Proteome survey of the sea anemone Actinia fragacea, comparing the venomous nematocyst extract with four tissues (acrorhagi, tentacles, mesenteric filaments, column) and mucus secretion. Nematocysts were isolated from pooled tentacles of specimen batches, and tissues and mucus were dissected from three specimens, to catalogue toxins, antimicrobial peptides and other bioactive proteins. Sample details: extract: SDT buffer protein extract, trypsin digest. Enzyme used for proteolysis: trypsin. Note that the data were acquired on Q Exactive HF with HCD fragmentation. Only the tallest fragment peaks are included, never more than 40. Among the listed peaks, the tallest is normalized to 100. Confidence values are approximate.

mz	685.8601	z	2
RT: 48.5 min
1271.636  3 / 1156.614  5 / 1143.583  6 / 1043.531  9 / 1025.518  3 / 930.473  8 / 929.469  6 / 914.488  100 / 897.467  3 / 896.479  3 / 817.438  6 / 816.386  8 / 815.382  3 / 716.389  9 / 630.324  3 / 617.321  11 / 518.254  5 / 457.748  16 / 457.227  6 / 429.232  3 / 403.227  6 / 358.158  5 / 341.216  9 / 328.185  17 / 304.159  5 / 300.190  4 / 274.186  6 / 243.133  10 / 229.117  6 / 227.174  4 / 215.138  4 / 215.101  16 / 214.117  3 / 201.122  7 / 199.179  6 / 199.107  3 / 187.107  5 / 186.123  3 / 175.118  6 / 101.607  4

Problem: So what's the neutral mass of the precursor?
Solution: The value is 1369.706 Da, the product of (m/z − 1.00728) and 2.

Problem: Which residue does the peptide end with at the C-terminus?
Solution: Arginine, symbol R.

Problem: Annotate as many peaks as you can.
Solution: 175.118 y(1), 187.107 a(2), 199.107 internal PT, 201.122 internal TV, 215.101 b(2), 215.138 internal LE-CO, 229.117 internal DL, 243.133 internal LE, 274.186 y(2), 300.190 a(3), 328.185 b(3), 358.158 internal DLE, 403.227 y(3), 429.232 a(4), 457.227 b(4), 457.748 y(8)^2, 518.254 y(4), 617.321 y(5), 716.389 y(6), 817.438 y(7), 896.479 y(8)-H2O, 897.467 y(8)-NH3, 914.488 y(8), 1025.518 y(9)-H2O, 1043.531 y(9), 1156.614 y(10), 1271.636 y(11)

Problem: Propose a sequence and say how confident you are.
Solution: VDLEPTVVDEVR
Match probability: 99%